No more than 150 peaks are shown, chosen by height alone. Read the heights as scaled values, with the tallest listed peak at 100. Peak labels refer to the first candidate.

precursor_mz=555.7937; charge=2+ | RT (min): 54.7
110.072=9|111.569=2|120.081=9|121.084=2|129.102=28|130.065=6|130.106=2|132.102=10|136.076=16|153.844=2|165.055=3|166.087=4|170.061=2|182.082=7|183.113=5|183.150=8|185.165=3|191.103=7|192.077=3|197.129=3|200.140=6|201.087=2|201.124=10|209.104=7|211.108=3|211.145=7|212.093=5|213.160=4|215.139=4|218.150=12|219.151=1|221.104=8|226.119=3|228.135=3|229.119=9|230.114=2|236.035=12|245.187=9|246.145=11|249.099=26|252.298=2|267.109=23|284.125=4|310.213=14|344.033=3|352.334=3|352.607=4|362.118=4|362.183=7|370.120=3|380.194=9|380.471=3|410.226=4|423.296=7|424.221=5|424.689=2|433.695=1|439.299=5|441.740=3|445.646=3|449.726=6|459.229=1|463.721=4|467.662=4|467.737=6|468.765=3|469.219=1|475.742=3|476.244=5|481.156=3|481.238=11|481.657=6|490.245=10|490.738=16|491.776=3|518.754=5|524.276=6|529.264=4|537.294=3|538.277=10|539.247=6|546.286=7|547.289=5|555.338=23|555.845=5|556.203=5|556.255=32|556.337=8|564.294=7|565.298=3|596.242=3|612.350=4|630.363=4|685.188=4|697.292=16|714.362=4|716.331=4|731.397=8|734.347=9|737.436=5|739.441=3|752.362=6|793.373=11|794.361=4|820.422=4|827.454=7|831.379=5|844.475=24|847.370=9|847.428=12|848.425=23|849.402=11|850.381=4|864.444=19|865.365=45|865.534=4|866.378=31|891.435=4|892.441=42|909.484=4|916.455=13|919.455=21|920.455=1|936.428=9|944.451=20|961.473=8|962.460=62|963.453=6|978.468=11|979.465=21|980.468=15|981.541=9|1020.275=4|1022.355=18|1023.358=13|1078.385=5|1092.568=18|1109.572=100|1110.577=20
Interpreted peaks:
H immonium	110.072
y1	132.102
y2-18	228.135
y2-17	229.119
y2	246.145
b2-18	249.099
b2	267.109
b3-18	362.183
b3	380.194
b7-18^2+	424.221
b8-18^2+	481.238
b8^2+	490.245
y6-17	714.362
y6	731.397
b6-18	734.347
b6	752.362
y7-17	827.454
y7	844.475
b7-18	847.428
b7-17	848.425
b8-18	961.473
b8-17	962.460
y8	981.541
precursor	1110.577
Peptide: EHLKEDLNL, probability 99%
Elemental formula: C48H79N13O17; Bond coverage: 6 of 8; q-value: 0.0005; Organism: Homo sapiens

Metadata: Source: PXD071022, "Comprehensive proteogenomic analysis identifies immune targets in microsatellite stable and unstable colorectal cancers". The origin of the sample is Homo sapiens. Digestion enzyme: none used. Instrument | Orbitrap Ascend.